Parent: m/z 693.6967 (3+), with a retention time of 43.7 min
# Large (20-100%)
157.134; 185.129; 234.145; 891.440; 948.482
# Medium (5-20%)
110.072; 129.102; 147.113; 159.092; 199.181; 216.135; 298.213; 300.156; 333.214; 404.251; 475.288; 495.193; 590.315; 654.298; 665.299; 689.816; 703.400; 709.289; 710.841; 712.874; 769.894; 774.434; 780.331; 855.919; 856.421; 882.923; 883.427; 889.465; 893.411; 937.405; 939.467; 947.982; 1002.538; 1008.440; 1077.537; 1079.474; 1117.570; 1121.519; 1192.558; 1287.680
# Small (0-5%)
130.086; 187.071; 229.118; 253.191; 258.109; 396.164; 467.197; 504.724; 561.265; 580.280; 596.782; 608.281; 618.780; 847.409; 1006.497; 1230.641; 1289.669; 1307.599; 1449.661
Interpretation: ALLAGDNHGLDIDALDAAVSK
Assignment confidence: confident, 99%
Lower-ranked matches: nothing close
Elemental formula: C89H147N25O32
Calculated mass: 2078.0644 Da
Precursor error: +1.9 ppm
Matched intensity: 76%
Cleavages seen: 17 of 20
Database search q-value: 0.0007
Measured neutral mass: 2078.068 Da
Termini: one end was not made by the enzyme
Peak assignments:
H immonium	110.07
y1-H2O	129.10
y1-NH3	130.09
y1	147.11
a2	157.13
b2	185.13
internal DA	187.07
y2-H2O	216.14
internal LD	229.12
y2	234.15
internal DAA	258.11
b3	298.21
internal IDA	300.16
y3	333.21
y4	404.25
y5	475.29
y6	590.32
y7	703.40
y14++	712.87
y15++	769.89
y8	774.43
y17-NH3++	847.41
y17++	855.92
y17++ M+1	856.42
y18-NH3++	882.92
y18-NH3++ M+1	883.43
y9	889.47
y18++	891.44
y19-NH3++	939.47
y19++	947.98
y19++ M+1	948.48
b11	1077.54
y11	1117.57
y13	1287.68

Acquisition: Proteolytic enzyme: trypsin. The mass spectrometer was Q Exactive.